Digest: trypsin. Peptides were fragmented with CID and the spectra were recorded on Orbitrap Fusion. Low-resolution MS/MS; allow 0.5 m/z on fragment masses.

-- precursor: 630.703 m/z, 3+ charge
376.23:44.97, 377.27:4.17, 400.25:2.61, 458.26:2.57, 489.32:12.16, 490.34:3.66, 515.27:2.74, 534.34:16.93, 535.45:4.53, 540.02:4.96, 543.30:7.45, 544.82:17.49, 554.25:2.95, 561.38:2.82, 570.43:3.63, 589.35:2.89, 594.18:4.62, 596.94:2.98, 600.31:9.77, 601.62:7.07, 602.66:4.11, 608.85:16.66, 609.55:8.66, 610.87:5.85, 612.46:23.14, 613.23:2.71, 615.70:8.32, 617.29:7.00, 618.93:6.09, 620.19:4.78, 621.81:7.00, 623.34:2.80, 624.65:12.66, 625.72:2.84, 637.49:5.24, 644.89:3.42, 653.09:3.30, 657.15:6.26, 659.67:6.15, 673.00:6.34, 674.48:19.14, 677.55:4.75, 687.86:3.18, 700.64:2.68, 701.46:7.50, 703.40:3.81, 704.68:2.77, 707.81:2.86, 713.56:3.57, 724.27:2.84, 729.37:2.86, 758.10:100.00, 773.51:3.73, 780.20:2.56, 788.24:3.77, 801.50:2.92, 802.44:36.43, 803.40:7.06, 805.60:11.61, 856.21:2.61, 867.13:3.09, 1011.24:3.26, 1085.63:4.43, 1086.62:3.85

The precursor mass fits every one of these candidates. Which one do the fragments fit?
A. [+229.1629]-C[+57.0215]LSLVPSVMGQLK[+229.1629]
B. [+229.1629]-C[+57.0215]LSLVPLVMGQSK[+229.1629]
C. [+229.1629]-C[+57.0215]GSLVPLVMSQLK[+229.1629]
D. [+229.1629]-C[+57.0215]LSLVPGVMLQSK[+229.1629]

A = [+229.1629]-C[+57.0215]LSLVPSVMGQLK[+229.1629].

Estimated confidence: very high, 99%
Explained peaks: 376.23 -> y1; 489.32 -> y2; 617.29 -> y3; 674.48 -> y4; 805.60 -> y5; 544.82 -> y8++; 703.40 -> b4; 802.44 -> b5; 1085.63 -> b8; 543.30 -> b8++; 608.85 -> b9++; 758.10 -> b12++; 534.34 -> b8-H2O++; 600.31 -> y3-NH3 or b9-H2O++; 624.65 -> prec-H2O+++; 377.27 -> y1 isotope; 490.34 -> y2 isotope; 803.40 -> b5 isotope; 1086.62 -> b8 isotope